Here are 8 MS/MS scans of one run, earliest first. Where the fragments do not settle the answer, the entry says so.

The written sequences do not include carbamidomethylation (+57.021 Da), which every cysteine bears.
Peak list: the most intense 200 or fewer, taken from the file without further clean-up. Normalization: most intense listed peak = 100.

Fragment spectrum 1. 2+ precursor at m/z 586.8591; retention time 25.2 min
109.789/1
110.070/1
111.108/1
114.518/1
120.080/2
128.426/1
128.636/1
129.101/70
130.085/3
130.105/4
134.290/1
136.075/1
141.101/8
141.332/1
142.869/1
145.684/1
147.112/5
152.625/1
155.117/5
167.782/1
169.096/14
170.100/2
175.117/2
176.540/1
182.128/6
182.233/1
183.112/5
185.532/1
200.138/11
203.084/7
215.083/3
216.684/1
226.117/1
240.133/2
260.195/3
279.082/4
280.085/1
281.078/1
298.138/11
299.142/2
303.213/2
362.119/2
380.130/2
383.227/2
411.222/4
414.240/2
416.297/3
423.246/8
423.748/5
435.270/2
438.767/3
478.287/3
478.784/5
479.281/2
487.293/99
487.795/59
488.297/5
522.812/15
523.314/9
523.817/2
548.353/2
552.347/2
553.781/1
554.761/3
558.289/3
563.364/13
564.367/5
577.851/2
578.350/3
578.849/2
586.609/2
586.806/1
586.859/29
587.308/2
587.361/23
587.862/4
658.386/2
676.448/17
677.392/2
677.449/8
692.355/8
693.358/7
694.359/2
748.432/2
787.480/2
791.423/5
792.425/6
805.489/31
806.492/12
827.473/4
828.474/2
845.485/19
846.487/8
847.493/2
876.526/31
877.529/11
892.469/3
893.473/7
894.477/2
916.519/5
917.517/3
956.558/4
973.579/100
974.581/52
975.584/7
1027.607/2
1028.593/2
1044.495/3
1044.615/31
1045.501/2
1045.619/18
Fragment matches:
147.11	y1
303.21	y2
416.30	y3
563.36	y4
676.45	y5
805.49	y6
876.53	y7
438.77	y7++
973.58	y8
487.29	y8++
1044.62	y9
522.81	y9++
200.14	b2
129.10	y1-H2O
130.09	y1-NH3
787.48	y6-H2O
956.56	y8-NH3
478.29	y8-H2O++
478.78	y8-NH3++
182.13	b2-H2O
183.11	b2-NH3
240.13	b5-H2O++
577.85	parent-H2O++
578.35	parent-NH3++
586.86	parent++
141.10	internal AP-CO
169.10	internal AP
298.14	internal PAE
411.22	internal PAEL
558.29	internal PAELF
120.08	immonium F
130.11	y1-H2O 13C
170.10	internal AP 13C
299.14	internal PAE 13C
479.28	y8-NH3++ 13C
487.80	y8++ 13C
488.30	y8++ 13C2
523.31	y9++ 13C
523.82	y9++ 13C2
564.37	y4 13C
578.85	parent-NH3++ 13C
587.36	parent++ 13C
587.86	parent++ 13C2
677.45	y5 13C
806.49	y6 13C
877.53	y7 13C
974.58	y8 13C
975.58	y8 13C2
1045.62	y9 13C
Match: KAPAELFIRK
P(correct): 0.99
Intensity explained: 81%; Bonds covered: 9 of 9; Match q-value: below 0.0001

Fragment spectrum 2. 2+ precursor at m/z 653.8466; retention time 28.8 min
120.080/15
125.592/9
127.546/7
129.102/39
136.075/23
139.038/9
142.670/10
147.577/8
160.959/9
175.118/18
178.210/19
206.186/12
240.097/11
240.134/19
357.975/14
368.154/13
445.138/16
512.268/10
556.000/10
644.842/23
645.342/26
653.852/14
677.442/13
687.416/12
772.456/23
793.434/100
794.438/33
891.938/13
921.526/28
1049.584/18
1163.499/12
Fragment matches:
175.12	y1
793.43	y6
921.53	y7
1049.58	y8
240.10	b2-H2O
368.15	b3-H2O
644.84	parent-H2O++
645.34	parent-NH3++
653.85	parent++
120.08	immonium F
794.44	y6 13C
Match: QEQKPFQVFR
P(correct): 0.90
Intensity explained: 51%; Bonds covered: 4 of 9; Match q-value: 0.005

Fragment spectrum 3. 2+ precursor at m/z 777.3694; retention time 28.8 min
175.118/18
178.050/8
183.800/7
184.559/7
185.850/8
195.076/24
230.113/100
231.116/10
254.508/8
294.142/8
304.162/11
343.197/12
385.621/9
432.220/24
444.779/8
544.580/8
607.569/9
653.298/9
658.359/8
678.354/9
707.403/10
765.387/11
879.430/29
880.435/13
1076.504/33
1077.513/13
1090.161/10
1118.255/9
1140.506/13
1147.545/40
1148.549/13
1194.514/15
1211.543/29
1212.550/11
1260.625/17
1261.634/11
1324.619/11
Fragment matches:
175.12	y1
304.16	y2
432.22	y3
678.35	y5
765.39	y6
879.43	y7
1140.51	y9
1211.54	y10
1324.62	y11
230.11	b2
343.20	b3
1076.50	y9-CH4SO
1147.55	y10-CH4SO
1194.51	y10-NH3
1260.63	y11-CH4SO
231.12	b2 13C
880.44	y7 13C
1077.51	y9-CH4SO 13C
1148.55	y10-CH4SO 13C
1212.55	y10 13C
1261.63	y11-CH4SO 13C
Match: TQIANM(ox)NSFVQER
P(correct): 0.99
Intensity explained: 75%; Bonds covered: 9 of 12; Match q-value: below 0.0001

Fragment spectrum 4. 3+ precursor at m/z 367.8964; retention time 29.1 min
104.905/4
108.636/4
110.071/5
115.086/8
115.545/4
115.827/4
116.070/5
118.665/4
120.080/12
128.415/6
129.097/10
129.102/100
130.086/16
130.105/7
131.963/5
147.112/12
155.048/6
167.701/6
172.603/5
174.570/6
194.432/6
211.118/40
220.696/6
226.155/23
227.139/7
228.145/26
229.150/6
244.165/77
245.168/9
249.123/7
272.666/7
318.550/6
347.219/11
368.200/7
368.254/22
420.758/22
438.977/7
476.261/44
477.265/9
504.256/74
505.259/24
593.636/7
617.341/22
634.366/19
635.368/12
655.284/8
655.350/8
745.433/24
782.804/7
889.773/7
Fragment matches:
147.11	y1
244.17	y2
228.15	b2
504.26	b4
617.34	b5
745.43	b6
129.10	y1-H2O
130.09	y1-NH3
226.16	y2-H2O
227.14	y2-NH3
211.12	b2-NH3
420.76	b7-H2O++
347.22	a3
476.26	a4
120.08	immonium F
130.11	y1-H2O 13C
229.15	b2 13C
245.17	y2 13C
477.27	a4 13C
505.26	b4 13C
Match: ARFELKLPK
P(correct): 0.99
Intensity explained: 72%; Bonds covered: 6 of 8; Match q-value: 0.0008

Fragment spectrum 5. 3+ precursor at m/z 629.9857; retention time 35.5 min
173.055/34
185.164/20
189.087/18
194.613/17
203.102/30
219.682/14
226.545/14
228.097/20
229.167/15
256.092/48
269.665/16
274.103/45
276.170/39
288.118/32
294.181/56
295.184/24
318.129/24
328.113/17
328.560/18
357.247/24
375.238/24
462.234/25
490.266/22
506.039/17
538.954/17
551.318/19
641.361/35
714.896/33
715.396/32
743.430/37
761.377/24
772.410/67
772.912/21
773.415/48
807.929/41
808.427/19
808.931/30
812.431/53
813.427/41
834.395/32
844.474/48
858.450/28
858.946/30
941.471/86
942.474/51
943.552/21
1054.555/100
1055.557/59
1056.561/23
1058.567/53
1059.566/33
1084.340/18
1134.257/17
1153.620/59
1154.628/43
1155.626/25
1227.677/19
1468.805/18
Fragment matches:
294.18	y2
551.32	y4
812.43	y6
941.47	y7
1054.56	y8
1153.62	y9
641.36	y10++
714.90	y11++
772.41	y12++
807.93	y13++
538.95	y13+++
858.45	y14++
173.06	b2
274.10	b3
834.40	b8
276.17	y2-H2O
462.23	y7-H2O++
256.09	b3-H2O
288.12	internal DTA
375.24	internal FKV
490.27	internal DFKV
295.18	y2 13C
715.40	y11++ 13C
772.91	y12++ 13C
808.43	y13++ 13C
808.93	y13++ 13C2
813.43	y6 13C
858.95	y14++ 13C
942.47	y7 13C
1055.56	y8 13C
1056.56	y8 13C2
1154.63	y9 13C
1155.63	y9 13C2
Match: GDTADFKVIEFNKEFK
P(correct): 0.99
Intensity explained: 68%; Bonds covered: 11 of 15; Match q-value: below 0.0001

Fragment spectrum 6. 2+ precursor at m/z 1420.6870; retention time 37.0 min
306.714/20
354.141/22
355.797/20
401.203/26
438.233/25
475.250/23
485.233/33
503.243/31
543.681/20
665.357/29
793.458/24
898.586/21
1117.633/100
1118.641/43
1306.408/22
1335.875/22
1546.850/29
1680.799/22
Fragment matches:
438.23	y3
665.36	y5
793.46	y6
1117.63	y9
503.24	b6
485.23	b6-H2O
475.25	a6
1118.64	y9 13C
Match: SSGTGIVNTDIDYNNGDPNIKNIYQK
P(correct): 0.60
Alternatives: something else [0.40]

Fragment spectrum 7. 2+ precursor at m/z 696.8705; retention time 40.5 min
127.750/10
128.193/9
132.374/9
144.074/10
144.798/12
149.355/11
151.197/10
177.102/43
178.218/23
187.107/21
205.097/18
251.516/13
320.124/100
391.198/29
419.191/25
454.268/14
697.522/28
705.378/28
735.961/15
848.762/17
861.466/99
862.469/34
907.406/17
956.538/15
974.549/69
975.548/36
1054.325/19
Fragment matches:
705.38	y6
861.47	y8
974.55	y9
205.10	b2
320.12	b3
419.19	b4
956.54	y9-H2O
177.10	a2
391.20	a4
187.11	internal VS
862.47	y8 13C
975.55	y9 13C
Match: GFDVLGVSLDDKK
P(correct): 0.90
Intensity explained: 70%; Bonds covered: 5 of 12; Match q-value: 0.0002

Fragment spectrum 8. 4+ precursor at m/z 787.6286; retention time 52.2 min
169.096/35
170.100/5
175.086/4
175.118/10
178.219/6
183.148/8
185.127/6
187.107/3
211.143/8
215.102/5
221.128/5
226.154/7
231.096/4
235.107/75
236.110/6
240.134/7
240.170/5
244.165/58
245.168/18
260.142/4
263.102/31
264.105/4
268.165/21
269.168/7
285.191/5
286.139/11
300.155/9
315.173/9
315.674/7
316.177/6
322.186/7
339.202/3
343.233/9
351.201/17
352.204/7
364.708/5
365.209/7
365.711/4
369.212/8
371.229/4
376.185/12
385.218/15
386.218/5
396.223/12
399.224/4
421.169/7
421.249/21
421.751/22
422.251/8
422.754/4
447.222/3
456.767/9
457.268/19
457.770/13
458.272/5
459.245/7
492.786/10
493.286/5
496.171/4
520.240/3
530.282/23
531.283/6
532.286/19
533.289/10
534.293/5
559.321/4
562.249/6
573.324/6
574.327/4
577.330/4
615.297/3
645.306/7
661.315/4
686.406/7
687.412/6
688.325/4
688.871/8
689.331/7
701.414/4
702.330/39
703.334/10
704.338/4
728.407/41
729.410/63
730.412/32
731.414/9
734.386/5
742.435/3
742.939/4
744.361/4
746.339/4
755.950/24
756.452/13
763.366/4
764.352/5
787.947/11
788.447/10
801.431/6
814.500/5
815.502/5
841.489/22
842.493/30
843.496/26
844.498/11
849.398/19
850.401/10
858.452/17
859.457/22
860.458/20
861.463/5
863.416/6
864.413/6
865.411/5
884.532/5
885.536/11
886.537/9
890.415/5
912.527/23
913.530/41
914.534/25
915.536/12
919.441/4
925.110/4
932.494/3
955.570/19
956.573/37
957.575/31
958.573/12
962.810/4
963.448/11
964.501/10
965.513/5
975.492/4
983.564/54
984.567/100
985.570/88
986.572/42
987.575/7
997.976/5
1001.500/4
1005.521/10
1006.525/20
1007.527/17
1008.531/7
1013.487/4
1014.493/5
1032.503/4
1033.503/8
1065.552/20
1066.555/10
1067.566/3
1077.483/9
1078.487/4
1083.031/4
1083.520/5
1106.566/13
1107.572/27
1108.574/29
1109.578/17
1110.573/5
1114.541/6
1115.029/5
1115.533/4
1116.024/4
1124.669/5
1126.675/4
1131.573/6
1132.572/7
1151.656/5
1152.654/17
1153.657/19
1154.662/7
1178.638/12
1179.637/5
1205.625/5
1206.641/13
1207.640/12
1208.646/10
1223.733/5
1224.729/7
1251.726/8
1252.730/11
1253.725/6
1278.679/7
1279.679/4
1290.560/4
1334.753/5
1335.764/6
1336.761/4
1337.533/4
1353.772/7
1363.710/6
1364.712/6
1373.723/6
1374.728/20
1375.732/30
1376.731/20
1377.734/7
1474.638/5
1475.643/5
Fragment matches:
175.12	y1
322.19	y2
459.25	y3
530.28	y4
645.31	y5
702.33	y6
849.40	y7
963.45	y8
1077.48	y9
890.42	y15++
263.10	b2
376.19	b3
447.22	b4
562.25	b5
661.32	b6
1083.52	b9
1474.64	y13-CH4SO
235.11	a2
236.11	a2 13C
264.11	b2 13C
531.28	y4 13C
703.33	y6 13C
704.34	y6 13C2
850.40	y7 13C
1078.49	y9 13C
1475.64	y13-CH4SO 13C
Match: DFLADVMKYATIKIGQM(ox)ENNFGDAHFR
P(correct): 0.98
Intensity explained: 13%; Bonds covered: 16 of 26; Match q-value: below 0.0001
Apparently also in the isolation window: RLDFPVLAAPAVTFGDITEVPK (3+, m/z 786.10): y2 244.17, y3 343.23, b3 385.22, b4 532.29, y5 573.32, y6 686.41, b6 728.41, y7 801.43, b7 841.49, y8 858.45, b8 912.53, b9 983.56, y9 1005.52, y10 1106.57, b11 1151.66, y13 1373.72

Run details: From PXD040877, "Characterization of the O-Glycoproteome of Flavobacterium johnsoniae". The sample was sourced from Flavobacterium johnsoniae UW101. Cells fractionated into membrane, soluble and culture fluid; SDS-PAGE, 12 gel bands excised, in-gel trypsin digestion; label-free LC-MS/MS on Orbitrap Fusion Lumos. Digestion protease: trypsin. Source instrument: Orbitrap Fusion Lumos.